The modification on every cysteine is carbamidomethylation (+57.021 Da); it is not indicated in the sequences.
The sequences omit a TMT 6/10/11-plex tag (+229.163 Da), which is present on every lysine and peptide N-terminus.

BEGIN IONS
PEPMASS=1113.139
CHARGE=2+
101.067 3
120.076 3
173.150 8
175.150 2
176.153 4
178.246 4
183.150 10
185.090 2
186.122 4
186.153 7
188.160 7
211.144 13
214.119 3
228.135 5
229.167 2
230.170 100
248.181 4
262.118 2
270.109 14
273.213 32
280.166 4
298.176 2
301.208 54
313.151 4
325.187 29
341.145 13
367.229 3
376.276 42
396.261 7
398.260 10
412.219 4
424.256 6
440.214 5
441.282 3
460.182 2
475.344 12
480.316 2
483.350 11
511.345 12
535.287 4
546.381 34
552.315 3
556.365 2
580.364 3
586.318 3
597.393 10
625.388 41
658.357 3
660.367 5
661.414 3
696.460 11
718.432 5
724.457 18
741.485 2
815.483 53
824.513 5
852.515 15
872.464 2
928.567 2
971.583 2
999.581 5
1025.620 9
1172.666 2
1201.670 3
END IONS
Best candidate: APLNVQFNSPLPGDAVK
Reliability: 99%
PTMs: only the fixed ones
Theoretical neutral mass: 2224.2621 Da
Share of listed intensity explained: 86%
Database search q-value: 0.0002
Measured neutral mass: 2224.263 Da
Order taken from the database: N8-S9
Peak annotations:
int(PL-CO): 183.150
int(NV-CO): 186.122
int(PL): 211.144
int(NV): 214.119
int(LN): 228.135
whole tag: 230.170
int(FN): 262.118
int(PGD): 270.109
a1: 273.213
int(SPL-H2O): 280.166
int(SPL): 298.176
b1: 301.208
int(PLN): 325.187
int(PGDA): 341.145
y1: 376.276
b2: 398.260
int(NSPL): 412.219
int(PLNV): 424.256
int(PGDAV): 440.214
y2: 475.344
a3: 483.350
b3: 511.345
y3: 546.381
int(PLNVQ): 552.315
a4: 597.393
b4: 625.388
y4: 661.414
a5: 696.460
y5: 718.432
b5: 724.457
y6: 815.483
b6: 852.515
y7: 928.567
a7: 971.583
b7: 999.581
y8: 1025.620

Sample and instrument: Biological source: Homo sapiens. The proteins had been digested by trypsin. Instrument of acquisition: Q Exactive.